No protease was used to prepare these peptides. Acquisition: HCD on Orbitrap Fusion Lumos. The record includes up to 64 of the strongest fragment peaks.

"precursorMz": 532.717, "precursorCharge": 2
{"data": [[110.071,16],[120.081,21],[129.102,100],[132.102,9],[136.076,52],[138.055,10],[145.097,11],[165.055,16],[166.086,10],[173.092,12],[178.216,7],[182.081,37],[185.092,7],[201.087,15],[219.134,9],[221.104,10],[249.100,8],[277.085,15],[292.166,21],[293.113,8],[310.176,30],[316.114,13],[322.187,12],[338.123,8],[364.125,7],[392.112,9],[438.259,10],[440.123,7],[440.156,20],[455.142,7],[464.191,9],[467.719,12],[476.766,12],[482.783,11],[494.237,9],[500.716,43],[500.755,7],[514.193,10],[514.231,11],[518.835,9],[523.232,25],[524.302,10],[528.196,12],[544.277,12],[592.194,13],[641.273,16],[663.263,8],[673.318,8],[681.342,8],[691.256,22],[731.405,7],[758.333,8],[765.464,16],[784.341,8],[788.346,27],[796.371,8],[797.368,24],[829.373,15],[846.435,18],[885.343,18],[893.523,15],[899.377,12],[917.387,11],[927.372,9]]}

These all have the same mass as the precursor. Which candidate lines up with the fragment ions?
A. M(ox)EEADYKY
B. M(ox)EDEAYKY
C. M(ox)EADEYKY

Which one? B, M(ox)EDEAYKY. Matches (b and y ions) = 6 for A, 9 for B and 6 for C.

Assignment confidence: 99%
Assigned peaks:
mz,ion
182.081,y1
310.176,y2
544.277,y4
673.318,y5
788.346,y6
917.387,y7
277.085,b2
392.112,b3
592.194,b5
292.166,y2-H2O
899.377,y7-H2O
528.196,b5-CH4SO
691.256,b6-CH4SO
500.716,precursor-CH4SO++
316.114,internal DEA
136.076,imm(Y)